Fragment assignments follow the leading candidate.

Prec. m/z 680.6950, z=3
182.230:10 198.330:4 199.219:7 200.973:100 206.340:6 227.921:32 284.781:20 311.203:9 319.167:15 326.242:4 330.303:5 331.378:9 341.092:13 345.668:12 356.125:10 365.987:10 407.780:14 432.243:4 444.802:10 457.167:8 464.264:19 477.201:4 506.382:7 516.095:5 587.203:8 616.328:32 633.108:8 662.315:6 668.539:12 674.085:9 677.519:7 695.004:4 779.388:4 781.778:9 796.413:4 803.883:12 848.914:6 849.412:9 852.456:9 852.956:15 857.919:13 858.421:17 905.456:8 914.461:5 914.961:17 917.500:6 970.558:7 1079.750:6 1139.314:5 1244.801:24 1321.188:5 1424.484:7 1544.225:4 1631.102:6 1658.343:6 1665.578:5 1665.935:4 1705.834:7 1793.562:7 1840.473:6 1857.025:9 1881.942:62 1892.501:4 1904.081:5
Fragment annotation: 432.243 y4, 779.388 y7 +VM[+15.9949]T, 857.919 y16 2+, 914.461 y17 2+ +L, 326.242 b3 +VLL, 970.558 b9, 616.328 y6-CH4SO, 662.315 y6-H2O, 848.914 y16-H2O 2+, 849.412 y16-NH3 2+, 905.456 y17-H2O 2+, 858.421 y16 2+ M+1
Best hit: VLLPDTAFISGFVM[+15.9949]TLDGK (prob. 80%)
Observed mass: 2039.063 Da

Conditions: Species sampled: Bombyx mori. Proteins extracted, separated by SDS-PAGE, in-gel digested; peptides analysed by shotgun nanoflow LC-MS/MS on an Ettan MDLC system coupled to an LTQ-Orbitrap. Proteins were subjected to digestion with trypsin. These spectra were measured on LTQ Orbitrap.